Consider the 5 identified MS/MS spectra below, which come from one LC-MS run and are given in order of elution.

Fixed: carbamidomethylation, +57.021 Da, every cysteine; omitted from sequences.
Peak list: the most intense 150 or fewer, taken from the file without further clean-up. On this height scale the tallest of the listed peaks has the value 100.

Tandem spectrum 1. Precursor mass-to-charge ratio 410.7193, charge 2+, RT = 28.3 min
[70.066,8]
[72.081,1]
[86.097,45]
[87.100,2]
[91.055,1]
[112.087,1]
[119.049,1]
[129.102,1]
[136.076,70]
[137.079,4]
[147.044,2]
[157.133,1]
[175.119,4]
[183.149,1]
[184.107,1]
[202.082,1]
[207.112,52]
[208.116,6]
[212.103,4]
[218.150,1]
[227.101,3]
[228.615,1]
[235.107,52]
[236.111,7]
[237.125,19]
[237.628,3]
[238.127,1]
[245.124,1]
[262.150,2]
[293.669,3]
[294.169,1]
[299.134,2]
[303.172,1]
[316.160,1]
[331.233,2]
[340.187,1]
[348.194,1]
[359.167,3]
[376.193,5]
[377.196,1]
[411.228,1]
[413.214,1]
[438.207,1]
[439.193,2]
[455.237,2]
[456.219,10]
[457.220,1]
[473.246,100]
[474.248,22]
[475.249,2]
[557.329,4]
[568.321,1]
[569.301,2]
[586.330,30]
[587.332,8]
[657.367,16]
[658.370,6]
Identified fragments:
y1	175.119
y2	262.150
y3	376.193
y4	473.246
y4^2+	237.125
y5	586.330
y5^2+	293.669
y6	657.367
b2	235.107
b3	348.194
y2-NH3	245.124
y3-NH3	359.167
y4-H2O	455.237
y4-NH3	456.219
y4-NH3^2+	228.615
y5-H2O	568.321
y5-NH3	569.301
a2	207.112
int PN-CO	184.107
int NS	202.082
int PN	212.103
int PNS	299.134
immonium P	70.066
immonium L/I	86.097
immonium R-NH3	112.087
immonium Y	136.076
immonium L/I isotope	87.100
immonium Y isotope	137.079
a2 isotope	208.116
b2 isotope	236.111
y4^2+ isotope	237.628
y4^2+ 2nd isotope	238.127
y5^2+ isotope	294.169
y3 isotope	377.196
y4-NH3 isotope	457.220
y4 isotope	474.248
y4 2nd isotope	475.249
y5 isotope	587.332
y6 isotope	658.370
Matches:
* YALPNSR (high)

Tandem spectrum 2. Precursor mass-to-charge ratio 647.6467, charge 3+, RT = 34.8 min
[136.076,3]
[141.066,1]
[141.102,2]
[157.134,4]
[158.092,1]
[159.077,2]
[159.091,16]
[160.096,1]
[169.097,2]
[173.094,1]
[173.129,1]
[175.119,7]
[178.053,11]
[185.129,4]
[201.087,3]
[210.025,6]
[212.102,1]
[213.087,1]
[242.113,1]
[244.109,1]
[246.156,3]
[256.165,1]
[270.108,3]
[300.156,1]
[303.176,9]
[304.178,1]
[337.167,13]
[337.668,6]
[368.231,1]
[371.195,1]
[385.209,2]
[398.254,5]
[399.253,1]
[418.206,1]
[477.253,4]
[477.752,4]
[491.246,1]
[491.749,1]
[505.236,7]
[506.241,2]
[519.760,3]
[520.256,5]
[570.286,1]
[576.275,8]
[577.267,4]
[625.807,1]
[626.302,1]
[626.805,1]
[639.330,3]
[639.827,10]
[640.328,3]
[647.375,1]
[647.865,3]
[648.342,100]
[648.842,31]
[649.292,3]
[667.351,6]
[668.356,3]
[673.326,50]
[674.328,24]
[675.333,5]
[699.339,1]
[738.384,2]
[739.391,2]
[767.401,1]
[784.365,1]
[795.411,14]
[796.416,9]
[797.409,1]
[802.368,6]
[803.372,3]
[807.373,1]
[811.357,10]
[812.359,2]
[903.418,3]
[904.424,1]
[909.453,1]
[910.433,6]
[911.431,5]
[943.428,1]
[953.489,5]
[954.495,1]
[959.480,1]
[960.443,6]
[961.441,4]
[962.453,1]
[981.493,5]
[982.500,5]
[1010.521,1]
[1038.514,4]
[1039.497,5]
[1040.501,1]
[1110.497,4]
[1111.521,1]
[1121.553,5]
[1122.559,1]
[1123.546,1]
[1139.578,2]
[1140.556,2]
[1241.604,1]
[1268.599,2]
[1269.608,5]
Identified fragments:
y1	175.119
y3	303.176
y4	418.206
y5	505.236
y6	576.275
y7	673.326
y7^2+	337.167
y8	802.368
y9	903.418
y10	960.443
b4	398.254
b7	667.351
b8	738.384
b9	795.411
b10	981.493
b10^2+	491.246
b11	1038.514
b11^2+	519.760
b12^2+	570.286
b13	1268.599
y1-NH3	158.092
y8-H2O	784.365
b12-H2O	1121.553
b13-H2O^2+	625.807
b17-NH3^2+	811.357
a11	1010.521
int GT-H2O	141.066
int PA-CO	141.102
int GT	159.077
int PA	169.097
int GW	244.109
int PGD	270.108
immonium W	159.091
immonium W isotope	160.096
y3 isotope	304.178
y7^2+ isotope	337.668
b10^2+ isotope	491.749
y5 isotope	506.241
b7 isotope	668.356
y7 isotope	674.328
y7 2nd isotope	675.333
b9 isotope	796.416
y8 isotope	803.372
y9 isotope	904.424
y10 isotope	961.441
y10 2nd isotope	962.453
b10 isotope	982.500
b12-H2O isotope	1122.559
Matches:
* AGLRPGDAGWGTEPASDAGR (high)

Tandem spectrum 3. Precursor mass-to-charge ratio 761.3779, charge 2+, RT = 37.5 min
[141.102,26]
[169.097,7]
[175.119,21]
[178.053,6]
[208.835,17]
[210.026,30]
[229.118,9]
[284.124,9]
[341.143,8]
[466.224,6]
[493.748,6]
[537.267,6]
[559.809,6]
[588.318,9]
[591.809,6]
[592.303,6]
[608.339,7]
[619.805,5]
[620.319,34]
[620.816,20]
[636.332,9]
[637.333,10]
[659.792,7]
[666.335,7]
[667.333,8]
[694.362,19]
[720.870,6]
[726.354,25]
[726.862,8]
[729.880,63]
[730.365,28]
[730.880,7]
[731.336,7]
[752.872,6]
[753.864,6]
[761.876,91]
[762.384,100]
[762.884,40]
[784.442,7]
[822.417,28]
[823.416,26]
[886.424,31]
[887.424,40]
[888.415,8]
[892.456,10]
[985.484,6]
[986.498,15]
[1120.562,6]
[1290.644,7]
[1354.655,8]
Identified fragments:
y1	175.119
y8	886.424
y9	985.484
b2	169.097
b3	284.124
b4	341.143
b6	537.267
b7	636.332
y6-CH4SO	666.335
y8-CH4SO	822.417
a2	141.102
a7	608.339
precursor-NH3^2+	752.872
y8-CH4SO isotope	823.416
Matches:
* APDGPVVGVHM[Oxidation]VGDR (fairly high)

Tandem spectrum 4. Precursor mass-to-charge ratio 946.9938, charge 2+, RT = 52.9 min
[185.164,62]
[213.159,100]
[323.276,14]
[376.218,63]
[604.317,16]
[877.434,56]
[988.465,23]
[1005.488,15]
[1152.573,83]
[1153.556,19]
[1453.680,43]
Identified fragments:
y3	376.218
y5	604.317
y7	877.434
y8	1005.488
y9	1152.573
y12	1453.680
b2	213.159
y8-NH3	988.465
a2	185.164
Matches:
* VLLNSDVFQSWDITQK (fairly high)

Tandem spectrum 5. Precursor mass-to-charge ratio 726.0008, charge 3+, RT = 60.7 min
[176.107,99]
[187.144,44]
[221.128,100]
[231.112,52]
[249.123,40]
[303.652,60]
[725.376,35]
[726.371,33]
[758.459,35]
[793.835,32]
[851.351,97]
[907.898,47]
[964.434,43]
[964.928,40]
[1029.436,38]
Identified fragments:
y9	1029.436
y14^2+	793.835
y15^2+	851.351
y16^2+	907.898
y17^2+	964.434
b2	249.123
b2-H2O	231.112
a2	221.128
y17^2+ isotope	964.928
Matches:
* FTLLDGAYHEVDSSEM[Oxidation]AFK (fairly high)

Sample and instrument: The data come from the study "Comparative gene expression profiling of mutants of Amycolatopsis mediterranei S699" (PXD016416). Origin (species): Amycolatopsis mediterranei S699. Sample conditions: material: cells. The sample was digested using trypsin. Source instrument: Q Exactive.